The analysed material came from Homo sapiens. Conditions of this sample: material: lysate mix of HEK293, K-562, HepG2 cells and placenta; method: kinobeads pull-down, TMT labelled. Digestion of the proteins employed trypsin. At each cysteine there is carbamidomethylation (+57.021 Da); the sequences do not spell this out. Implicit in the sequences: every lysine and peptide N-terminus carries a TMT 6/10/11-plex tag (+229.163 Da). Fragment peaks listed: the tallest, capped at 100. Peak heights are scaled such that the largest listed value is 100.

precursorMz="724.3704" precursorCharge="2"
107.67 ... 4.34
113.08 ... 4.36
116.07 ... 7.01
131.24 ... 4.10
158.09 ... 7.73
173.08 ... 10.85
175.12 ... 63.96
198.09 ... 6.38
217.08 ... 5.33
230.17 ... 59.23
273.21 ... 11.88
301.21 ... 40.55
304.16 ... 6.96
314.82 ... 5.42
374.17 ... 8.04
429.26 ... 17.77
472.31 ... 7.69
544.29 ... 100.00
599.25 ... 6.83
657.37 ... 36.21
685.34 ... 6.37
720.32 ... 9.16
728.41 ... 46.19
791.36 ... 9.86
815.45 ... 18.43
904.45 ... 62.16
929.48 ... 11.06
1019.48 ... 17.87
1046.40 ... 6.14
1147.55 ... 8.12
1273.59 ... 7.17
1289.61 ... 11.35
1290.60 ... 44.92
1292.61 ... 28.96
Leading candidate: AQDLASNQSER
Assignment confidence: secure, 99%
Modified residues: only the fixed ones; Theoretical neutral mass: 1446.7266 Da; Precursor error: -0.2 ppm; Intensity explained: 77%; Neutral mass: 1446.726 Da; Order not fixed by the main ion series: Q8-S9
Ion assignments: 158.09 -> y1-NH3; 175.12 -> y1; 217.08 -> int. SE; 230.17 -> whole tag; 273.21 -> a1; 301.21 -> b1; 304.16 -> y2; 374.17 -> y3-NH3; 429.26 -> b2; 544.29 -> b3; 657.37 -> b4; 720.32 -> y6; 728.41 -> b5; 791.36 -> y7; 815.45 -> b6; 904.45 -> y8; 929.48 -> b7; 1019.48 -> y9; 1147.55 -> y10